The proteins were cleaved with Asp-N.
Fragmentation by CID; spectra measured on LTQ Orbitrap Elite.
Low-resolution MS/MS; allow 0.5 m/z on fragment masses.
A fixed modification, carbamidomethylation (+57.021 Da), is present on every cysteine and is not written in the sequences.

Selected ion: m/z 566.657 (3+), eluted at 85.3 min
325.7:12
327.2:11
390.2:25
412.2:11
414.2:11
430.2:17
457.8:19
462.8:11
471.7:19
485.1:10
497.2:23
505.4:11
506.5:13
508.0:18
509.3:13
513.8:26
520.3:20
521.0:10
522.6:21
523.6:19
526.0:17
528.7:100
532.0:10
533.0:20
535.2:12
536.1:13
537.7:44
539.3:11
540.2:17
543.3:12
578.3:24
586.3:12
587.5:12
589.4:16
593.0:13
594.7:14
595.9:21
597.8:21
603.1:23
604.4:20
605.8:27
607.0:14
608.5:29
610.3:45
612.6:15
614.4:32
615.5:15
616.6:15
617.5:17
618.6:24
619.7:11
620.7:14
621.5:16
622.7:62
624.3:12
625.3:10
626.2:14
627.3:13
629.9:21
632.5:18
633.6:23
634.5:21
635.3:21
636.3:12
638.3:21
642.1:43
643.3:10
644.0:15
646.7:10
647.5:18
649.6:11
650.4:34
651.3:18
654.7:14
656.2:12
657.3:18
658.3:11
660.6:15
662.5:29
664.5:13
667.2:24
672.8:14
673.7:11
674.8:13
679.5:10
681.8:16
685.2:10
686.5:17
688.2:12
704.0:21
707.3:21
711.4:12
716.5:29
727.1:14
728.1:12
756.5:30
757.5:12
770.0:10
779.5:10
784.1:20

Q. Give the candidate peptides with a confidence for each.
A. DGLKVHEYNVIKGLL
Chance of being right: 0.99

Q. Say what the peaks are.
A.
b4: 414.2
y4: 430.2
b9^2+ or y14^3+: 528.7
y5: 543.3
b6: 650.4
b6 isotope: 651.3
y7: 756.5
y7 isotope: 757.5

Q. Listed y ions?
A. y4, y5 and y7.